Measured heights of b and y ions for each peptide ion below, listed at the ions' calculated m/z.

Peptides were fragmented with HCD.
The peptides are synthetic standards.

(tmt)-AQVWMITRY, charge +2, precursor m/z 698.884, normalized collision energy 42
182.081	6	y_1
301.207	36	b_1
338.182	7	y_2
429.266	78	b_2
439.230	6	y_3
528.334	100	b_3
552.314	6	y_4
608.347	5	b_8++
683.354	11	y_5
714.414	99	b_4
845.454	63	b_5
869.434	18	y_6
958.538	9	b_6
968.502	11	y_7
1059.586	5	b_7
1096.561	14	y_8

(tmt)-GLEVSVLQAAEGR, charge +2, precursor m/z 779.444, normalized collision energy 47
175.119	50	y_1
232.140	75	y_2
287.192	75	b_1
361.183	6	y_3
400.276	52	b_2
432.220	10	y_4
503.257	15	y_5
529.318	100	b_3
628.387	51	b_4
631.316	7	y_6
715.419	93	b_5
744.400	8	y_7
814.487	47	b_6
843.468	4	y_8
927.571	13	b_7
930.500	11	y_9
1029.569	11	y_10
1055.630	4	b_8
1158.611	5	y_11
1271.695	3	y_12

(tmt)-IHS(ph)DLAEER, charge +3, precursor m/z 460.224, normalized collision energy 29
175.119	21	y_1
240.660	24	b_2++
252.624	1	y_4++
304.162	48	y_2
309.166	2	y_5++
324.159	11	b_3++
343.254	24	b_1
381.673	91	b_4++
433.204	39	y_3
438.215	17	b_5++
473.733	6	b_6++
480.313	16	b_2
504.241	100	y_4
518.708	2	y_8++
538.255	3	b_7++
617.325	38	y_5
732.352	8	y_6
762.339	5	b_4
899.351	3	y_7

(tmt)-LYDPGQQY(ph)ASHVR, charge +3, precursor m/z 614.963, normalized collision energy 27
175.119	9	y_1
274.187	5	y_2
406.676	4	y_6++
411.246	4	y_3
470.705	15	y_7++
498.278	9	y_4
506.318	3	b_2
534.735	4	y_8++
569.315	19	y_5
611.772	96	y_10++
621.345	100	b_3
775.419	18	b_5
785.350	3	b_11++
812.345	21	y_6
834.885	4	b_12++
903.477	14	b_6
940.404	12	y_7

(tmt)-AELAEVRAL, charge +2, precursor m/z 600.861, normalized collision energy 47
132.102	20	y_1
203.139	10	y_2
301.207	38	b_1
359.240	9	y_3
430.250	100	b_2
458.309	63	y_4
499.795	6	b_7++
535.314	1	b_8++
543.334	84	b_3
614.371	81	b_4
658.388	13	y_6
743.414	68	b_5
771.472	14	y_7
842.482	9	b_6
900.515	4	y_8

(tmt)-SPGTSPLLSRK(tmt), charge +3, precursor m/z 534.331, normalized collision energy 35
266.692	2	y_2++
310.208	3	y_3++
317.202	37	b_1
366.750	1	y_4++
376.276	15	y_1
471.276	2	b_3
471.819	7	y_6++
565.858	3	y_8++
572.324	7	b_4
594.369	7	y_9++
613.359	5	b_10++
619.409	1	y_3
642.896	100	y_10++
659.356	21	b_5
732.493	1	y_4
869.493	8	b_7
942.630	3	y_6
1029.662	1	y_7

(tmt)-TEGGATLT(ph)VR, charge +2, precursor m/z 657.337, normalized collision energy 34
175.119	100	y_1
274.187	78	y_2
331.218	24	b_1
460.260	23	b_2
517.282	6	b_3
574.303	5	b_4
645.341	21	b_5
746.388	27	b_6
859.472	9	b_7
1139.555	7	b_9

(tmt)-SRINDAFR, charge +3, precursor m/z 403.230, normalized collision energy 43
175.119	100	y_1
237.155	18	b_2++
293.697	1	b_3++
317.202	26	b_1
322.187	28	y_2
350.719	16	b_4++
393.224	62	y_3
408.232	56	b_5++
443.751	2	b_6++
473.303	3	b_2
508.251	15	y_4
622.294	20	y_5
735.378	11	y_6
815.457	5	b_5

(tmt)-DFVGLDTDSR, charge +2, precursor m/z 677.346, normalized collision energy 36
175.119	14	y_1
262.151	100	y_2
345.197	27	b_1
377.178	2	y_3
478.226	36	y_4
492.266	22	b_2
591.334	20	b_3
593.253	3	y_5
648.355	23	b_4
706.337	2	y_6
761.440	12	b_5
763.358	13	y_7
862.427	7	y_8
876.466	37	b_6
977.514	4	b_7
1009.495	24	y_9
1092.541	36	b_8
1179.573	5	b_9

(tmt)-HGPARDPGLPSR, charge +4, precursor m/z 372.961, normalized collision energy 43
175.119	81	y_1
180.106	23	y_3++
184.118	72	b_1++
212.629	6	b_2++
250.152	3	b_5+++
261.155	5	b_3++
262.151	60	y_2
288.494	28	b_6+++
296.674	6	b_4++
320.845	1	b_7+++
359.204	100	y_3
367.229	35	b_1
374.724	16	b_5++
424.251	24	b_2
432.238	49	b_6++
480.764	10	b_7++
484.767	2	y_9++
509.275	14	b_8++
529.309	4	y_5
533.294	2	y_10++
592.340	6	b_4
626.362	17	y_6